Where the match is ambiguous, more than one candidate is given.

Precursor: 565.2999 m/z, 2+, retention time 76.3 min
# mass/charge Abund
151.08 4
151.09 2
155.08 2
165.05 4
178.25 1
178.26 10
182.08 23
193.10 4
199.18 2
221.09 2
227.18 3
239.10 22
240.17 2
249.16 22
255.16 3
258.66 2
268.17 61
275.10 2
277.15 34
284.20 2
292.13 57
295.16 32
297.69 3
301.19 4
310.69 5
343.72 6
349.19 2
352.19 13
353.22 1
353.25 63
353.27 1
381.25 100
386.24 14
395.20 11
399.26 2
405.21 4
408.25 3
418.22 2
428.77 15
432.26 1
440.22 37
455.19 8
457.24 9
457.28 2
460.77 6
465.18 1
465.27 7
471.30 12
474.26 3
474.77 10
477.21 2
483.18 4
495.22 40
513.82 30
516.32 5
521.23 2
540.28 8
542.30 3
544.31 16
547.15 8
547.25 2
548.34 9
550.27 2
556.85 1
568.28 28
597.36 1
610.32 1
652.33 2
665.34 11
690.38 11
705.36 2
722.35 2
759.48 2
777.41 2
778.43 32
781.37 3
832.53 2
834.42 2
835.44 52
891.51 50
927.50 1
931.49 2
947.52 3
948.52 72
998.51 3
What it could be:
1. LYYQPGLLY (0.99)
PTMs: none
Molecular formula: C57H80N10O14
Mass error: -0.3 ppm
Protein: RNA 3'-terminal phosphate cyclase-like protein (RCL1, Q9Y2P8)
Neutral mass: 1128.585 Da
Ion assignments: 182.08 = y1, 249.16 = a2, 268.17 = internal PGL, 277.15 = b2, 284.20 = internal GLL, 295.16 = y2, 381.25 = internal PGLL, 408.25 = y3, 440.22 = b3, 455.19 = internal YYQ, 465.27 = y4, 540.28 = a4, 550.27 = b4-H2O, 568.28 = b4, 690.38 = y6, 722.35 = b6, 835.44 = b7, 931.49 = b8-NH3, 948.52 = b8
Looks chimeric with: WLHDIILGY (2+, m/z 565.31): 239.10 = y2, 352.19 = y3, 665.34 = b5, 778.43 = b6, 891.51 = b7

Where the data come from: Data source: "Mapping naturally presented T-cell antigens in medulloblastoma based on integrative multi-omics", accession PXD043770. The sample was sourced from Homo sapiens. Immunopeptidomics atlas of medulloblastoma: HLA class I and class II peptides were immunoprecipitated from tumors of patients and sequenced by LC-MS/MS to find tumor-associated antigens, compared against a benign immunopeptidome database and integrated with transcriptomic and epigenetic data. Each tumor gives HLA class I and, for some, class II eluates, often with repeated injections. The sample: material: brain tumor tissue; clinical group: medulloblastoma; extract: HLA class I immunoprecipitation (W6/32). No protease was used to prepare these peptides. Fragmentation by CID; spectra measured on Orbitrap Fusion Lumos.